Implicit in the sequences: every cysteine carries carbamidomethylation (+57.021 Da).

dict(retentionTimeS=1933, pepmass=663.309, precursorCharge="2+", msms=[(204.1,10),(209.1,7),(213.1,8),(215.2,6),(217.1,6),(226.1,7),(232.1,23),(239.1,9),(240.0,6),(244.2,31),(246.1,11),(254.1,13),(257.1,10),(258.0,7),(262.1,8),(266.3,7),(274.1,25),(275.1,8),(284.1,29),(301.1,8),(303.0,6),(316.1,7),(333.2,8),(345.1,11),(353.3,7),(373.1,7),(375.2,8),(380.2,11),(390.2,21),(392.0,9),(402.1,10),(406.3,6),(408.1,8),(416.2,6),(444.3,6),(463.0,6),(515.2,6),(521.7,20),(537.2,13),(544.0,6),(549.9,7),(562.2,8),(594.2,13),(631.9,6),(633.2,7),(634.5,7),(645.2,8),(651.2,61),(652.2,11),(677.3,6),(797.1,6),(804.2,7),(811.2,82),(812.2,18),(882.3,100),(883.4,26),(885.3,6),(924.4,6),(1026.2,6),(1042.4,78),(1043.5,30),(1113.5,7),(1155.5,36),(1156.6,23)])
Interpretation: AVLCACGGFGTGR - 0.99
Modified residues: only the fixed ones | Monoisotopic mass: 1324.6016 Da | Bond coverage: 10 of 12 | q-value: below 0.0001 | Protein: Probable murein peptide carboxypeptidase (ykfA, O34851) | Residues: 83-95 | Taxon: Bacillus subtilis | Observed mass: 1324.603 Da | Order not fixed by the main ion series: A1-V2, G12-R13
Marked peaks: 882.3 is y9; 811.2 is y8; 1042.4 is y10; 651.2 is y7; 1155.5 is y11; 1043.5 is y10 isotope; 284.1 is b3; 883.4 is y9 isotope; 1156.6 is y11 isotope; 232.1 is y2; 390.2 is y4; 521.7 is y10 2+; 812.2 is y8 isotope; 594.2 is y6; 537.2 is y5; 652.2 is y7 isotope; 333.2 is y3; 373.1 is y4-NH3; 633.2 is y7-H2O; 266.3 is b3-H2O; 316.1 is y3-NH3; 515.2 is b5; 444.3 is b4; 406.3 is y8 2+; 416.2 is a4

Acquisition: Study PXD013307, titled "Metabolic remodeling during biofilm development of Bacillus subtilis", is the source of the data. The biological material was derived from Bacillus subtilis subsp. subtilis NCIB 3610 = ATCC 6051 = DSM 10. The sample: strain: NCIB 3610; material: pellicle biofilm cells; time: 32 h. Proteins were proteolysed with trypsin. Note that fragmentation was by HCD. Fragment m/z values are accurate only to about 0.5.